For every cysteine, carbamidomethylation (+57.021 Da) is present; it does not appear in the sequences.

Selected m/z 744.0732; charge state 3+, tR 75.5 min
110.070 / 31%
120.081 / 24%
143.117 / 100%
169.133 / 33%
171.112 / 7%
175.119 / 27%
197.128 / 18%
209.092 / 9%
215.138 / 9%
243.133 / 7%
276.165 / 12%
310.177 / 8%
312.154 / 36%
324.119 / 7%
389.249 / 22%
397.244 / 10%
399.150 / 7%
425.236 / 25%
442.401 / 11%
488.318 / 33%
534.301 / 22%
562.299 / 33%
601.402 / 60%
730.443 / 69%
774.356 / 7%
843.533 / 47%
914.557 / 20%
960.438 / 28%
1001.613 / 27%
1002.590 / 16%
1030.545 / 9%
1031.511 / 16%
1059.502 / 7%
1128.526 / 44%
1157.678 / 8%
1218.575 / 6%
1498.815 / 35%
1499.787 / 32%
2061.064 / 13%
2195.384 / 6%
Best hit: GIPVDIHPDEGVSALELVLTR
How sure: secure
Mods: none
Elemental formula: C99H164N26O32
Theoretical neutral mass: 2229.2005 Da
Share of listed intensity explained: 72%
Bond coverage: 12 of 20
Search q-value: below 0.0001
Protein match: DNA gyrase subunit B (gyrB, A0AA87NLT6)
Residues: 77-97
Measured neutral mass: 2229.198 Da
Peak labels: y1 at 175.119; y2 at 276.165; y3 at 389.249; y4 at 488.318; y5 at 601.402; y6 at 730.443; y7 at 843.533; y8 at 914.557; y9 at 1001.613; y11 at 1157.678; y14 at 1498.815; y19^2 at 1030.545; b2 at 171.112; a2 at 143.117; internal PV-CO at 169.133; internal PV at 197.128; internal LT at 215.138; internal LE at 243.133; internal PVD at 312.154; internal PDEG at 399.150; internal IPVD at 425.236; internal PVDIH at 562.299; imm H at 110.070

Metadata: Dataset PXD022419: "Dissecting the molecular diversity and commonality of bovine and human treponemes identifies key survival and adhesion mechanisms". Experimental condition: material: cell pellet. Proteolysis was carried out with trypsin. Tandem mass spectra were obtained on Q Exactive.